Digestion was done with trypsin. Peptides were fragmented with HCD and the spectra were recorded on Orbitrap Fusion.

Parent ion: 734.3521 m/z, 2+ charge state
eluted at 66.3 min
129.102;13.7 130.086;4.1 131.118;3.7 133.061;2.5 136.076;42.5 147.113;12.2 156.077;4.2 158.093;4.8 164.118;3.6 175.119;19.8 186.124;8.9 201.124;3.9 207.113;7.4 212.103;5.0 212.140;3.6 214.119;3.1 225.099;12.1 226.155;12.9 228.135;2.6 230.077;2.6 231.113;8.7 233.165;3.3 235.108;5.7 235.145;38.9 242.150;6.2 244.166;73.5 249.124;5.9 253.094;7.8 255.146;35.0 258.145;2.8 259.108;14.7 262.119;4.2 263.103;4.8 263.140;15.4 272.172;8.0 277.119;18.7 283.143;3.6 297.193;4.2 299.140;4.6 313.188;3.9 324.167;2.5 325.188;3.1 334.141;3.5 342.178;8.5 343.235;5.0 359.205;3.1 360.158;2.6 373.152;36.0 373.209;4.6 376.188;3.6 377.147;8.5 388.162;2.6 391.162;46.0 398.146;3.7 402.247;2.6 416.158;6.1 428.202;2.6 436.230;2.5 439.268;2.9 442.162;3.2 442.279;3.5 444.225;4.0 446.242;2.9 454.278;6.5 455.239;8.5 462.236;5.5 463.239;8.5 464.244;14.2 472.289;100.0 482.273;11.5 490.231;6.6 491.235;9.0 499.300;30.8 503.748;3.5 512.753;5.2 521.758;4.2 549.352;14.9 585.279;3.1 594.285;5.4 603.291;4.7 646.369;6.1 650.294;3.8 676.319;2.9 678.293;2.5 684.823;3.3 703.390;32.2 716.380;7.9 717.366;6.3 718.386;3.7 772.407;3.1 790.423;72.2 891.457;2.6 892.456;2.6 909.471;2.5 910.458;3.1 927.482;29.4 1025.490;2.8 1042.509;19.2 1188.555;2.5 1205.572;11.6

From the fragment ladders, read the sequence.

The precursor is at m/z 734.3521, its charge is 2+, and its neutral mass is 1466.690 Da.

Here is the y series, read from the C-terminus and starting from water plus a proton (19.018):
y1 175.119: +156.101 = R
y(n) 402.247: +227.128 = possibly A + R, or L/I + N, or Q + V (order not shown)
y(n) 499.300: +97.053 = P
y(n) 646.369: +147.069 = F
y(n) 703.390: +57.021 = G
y(n) 790.423: +87.033 = S
y(n) 927.482: +137.059 = H
y(n) 1042.509: +115.027 = tentatively D
y(n) 1205.572: +163.063 = Y
Remainder from the last y ion to MH+: 262.12 = possibly V + Y (order not shown)

For the b series, read from the N-terminus and start from a proton (1.007):
b2 263.140: +262.133 = possibly V + Y (order not shown)
b(n) 678.293: +415.153 = a stretch that the mass alone does not identify

That gives <262.133>Y<115.027>HSGFP<227.128>R; these steps do not settle the rest.

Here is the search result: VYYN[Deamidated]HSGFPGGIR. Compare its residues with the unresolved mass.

262.133 Da is VY, whose residues add up to 262.132.
115.027 Da is N[Deamidated], whose residues add up to 115.027.
227.128 Da is GGI, whose residues add up to 227.127.
Its calculated mass is 1466.694 Da, and the precursor gives 1466.690.

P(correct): 99%
Assigned peaks: imm. Y (136.076), y1-NH3 (158.093), y1 (175.119), int PGG (212.103), int GGI (228.135), a2 (235.145), b2 (263.140), int PGGI (325.188), y4 (402.247), int YN[Deamidated]H (416.158), int YYN[Deamidated] (442.162), y9-H2O^2 (455.239), y9^2 (464.244), y5-NH3 (482.273), y5 (499.300), y10-H2O^2 (512.753), y10^2 (521.758), y11-H2O^2 (594.285), y11^2 (603.291), y6 (646.369), a5 (650.294), b5 (678.293), y12^2 (684.823), y7 (703.390), y8-H2O (772.407), y8 (790.423), y9-H2O (909.471), y9-NH3 (910.458), y9 (927.482), y10-NH3 (1025.490), y10 (1042.509), y11-NH3 (1188.555), y11 (1205.572)